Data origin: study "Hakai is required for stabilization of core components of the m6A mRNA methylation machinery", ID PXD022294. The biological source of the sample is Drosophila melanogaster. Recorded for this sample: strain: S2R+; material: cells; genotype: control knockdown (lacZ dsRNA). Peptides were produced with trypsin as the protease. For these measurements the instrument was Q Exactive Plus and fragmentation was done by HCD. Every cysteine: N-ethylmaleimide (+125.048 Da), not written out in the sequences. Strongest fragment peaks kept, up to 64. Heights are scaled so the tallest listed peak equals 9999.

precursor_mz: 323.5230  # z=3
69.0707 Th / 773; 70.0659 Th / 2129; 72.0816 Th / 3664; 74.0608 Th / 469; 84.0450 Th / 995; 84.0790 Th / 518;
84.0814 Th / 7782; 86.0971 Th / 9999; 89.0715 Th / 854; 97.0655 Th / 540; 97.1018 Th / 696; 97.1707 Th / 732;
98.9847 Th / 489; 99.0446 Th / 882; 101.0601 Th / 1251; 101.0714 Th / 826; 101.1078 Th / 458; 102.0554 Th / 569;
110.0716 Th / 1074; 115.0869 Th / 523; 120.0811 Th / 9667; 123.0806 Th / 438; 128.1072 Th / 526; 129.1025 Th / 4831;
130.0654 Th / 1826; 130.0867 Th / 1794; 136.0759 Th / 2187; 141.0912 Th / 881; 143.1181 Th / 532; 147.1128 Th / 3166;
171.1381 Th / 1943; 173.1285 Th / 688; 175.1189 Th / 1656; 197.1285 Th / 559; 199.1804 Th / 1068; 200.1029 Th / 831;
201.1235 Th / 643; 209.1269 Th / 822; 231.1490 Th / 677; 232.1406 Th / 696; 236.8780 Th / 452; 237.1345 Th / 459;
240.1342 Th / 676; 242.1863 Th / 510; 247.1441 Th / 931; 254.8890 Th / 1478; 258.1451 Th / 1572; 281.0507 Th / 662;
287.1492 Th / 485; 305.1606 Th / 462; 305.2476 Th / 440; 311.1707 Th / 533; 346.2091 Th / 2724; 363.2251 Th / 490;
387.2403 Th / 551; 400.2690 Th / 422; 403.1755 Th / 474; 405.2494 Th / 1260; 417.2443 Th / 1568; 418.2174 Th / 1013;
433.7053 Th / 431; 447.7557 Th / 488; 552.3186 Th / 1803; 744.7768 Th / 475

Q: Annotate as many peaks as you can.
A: 147.1128: y1, 74.0608: y1++, 346.2091: y3, 417.2443: y4, 209.1269: y4++, 242.1863: b2, 405.2494: b3, 552.3186: b4, 129.1025: y1-H2O, 130.0867: y1-NH3, 258.1451: y2-NH3, 387.2403: b3-H2O, 101.1078: a1, 200.1029: int. AQ, 84.0450: immonium Q-NH3, 84.0814: immonium K-NH3, 86.0971: immonium L/I, 101.0714: immonium Q, 120.0811: immonium F, 136.0759: immonium Y

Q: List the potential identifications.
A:
- KLYFAAQK [0.98]

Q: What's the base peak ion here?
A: The signal at m/z 86.0971 corresponds to immonium L/I, namely the immonium ion of leucine or isoleucine.

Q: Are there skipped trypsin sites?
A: 1, located after K1.